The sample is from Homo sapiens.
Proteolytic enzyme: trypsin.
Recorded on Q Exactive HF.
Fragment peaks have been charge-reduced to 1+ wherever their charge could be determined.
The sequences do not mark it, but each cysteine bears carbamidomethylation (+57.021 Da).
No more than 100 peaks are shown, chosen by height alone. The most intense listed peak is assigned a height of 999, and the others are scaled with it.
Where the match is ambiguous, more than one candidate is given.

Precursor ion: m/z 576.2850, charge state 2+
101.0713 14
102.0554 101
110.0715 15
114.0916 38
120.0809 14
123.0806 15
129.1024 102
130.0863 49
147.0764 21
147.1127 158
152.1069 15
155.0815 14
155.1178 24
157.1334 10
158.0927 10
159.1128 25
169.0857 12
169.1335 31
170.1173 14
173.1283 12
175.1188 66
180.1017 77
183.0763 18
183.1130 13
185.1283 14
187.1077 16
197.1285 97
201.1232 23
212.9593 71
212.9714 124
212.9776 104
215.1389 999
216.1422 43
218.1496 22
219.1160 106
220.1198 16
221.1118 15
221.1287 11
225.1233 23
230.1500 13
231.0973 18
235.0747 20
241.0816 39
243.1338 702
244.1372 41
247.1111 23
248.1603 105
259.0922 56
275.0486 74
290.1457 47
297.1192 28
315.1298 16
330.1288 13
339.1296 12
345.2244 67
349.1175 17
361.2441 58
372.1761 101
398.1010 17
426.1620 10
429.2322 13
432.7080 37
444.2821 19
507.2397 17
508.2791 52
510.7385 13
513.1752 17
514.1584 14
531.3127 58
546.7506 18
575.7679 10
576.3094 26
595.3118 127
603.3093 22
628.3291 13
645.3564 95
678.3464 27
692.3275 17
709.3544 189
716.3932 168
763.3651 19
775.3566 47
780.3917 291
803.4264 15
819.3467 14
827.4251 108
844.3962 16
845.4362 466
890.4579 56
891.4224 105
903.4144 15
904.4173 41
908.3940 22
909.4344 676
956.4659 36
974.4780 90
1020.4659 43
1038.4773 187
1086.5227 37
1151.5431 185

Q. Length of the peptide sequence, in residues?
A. It has 10 residues.

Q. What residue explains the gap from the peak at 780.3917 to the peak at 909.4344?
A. Spacing 129.0427 -> glutamate (E), residue mass 129.0426.

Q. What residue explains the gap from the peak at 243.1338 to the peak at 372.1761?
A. For a gap of 129.0423, the match is glutamate (E), with residue mass 129.0426.

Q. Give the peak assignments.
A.
imm(E)	102.0554
y1-H2O	129.1024
y1-NH3	130.0863
y1	147.1127
a2	215.1389
a2+i	216.1422
b2-H2O	225.1233
y2-H2O	230.1500
EE-CO internal	231.0973
SM[Oxidation] internal	235.0747
EE-H2O internal	241.0816
b2	243.1338
b2+i	244.1372
y2	248.1603
EE internal	259.0922
EAN-H2O internal	297.1192
EAN internal	315.1298
EEA internal	330.1288
NSM[Oxidation] internal	349.1175
y3	361.2441
b3	372.1761
y4-CH4SO	444.2821
y4	508.2791
y9-H2O^2	510.7385
y5-CH4SO	531.3127
y5	595.3118
y6-CH4SO	645.3564
y6-NH3	692.3275
y6	709.3544
y7-CH4SO	716.3932
y7-NH3	763.3651
y7	780.3917
y8-CH4SO	845.4362
y8-H2O	891.4224
y8	909.4344
y9-CH4SO	974.4780
y9-H2O	1020.4659
y9	1038.4773

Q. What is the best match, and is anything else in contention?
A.
  LEEANSM[Oxidation]LTK (confidence 99%)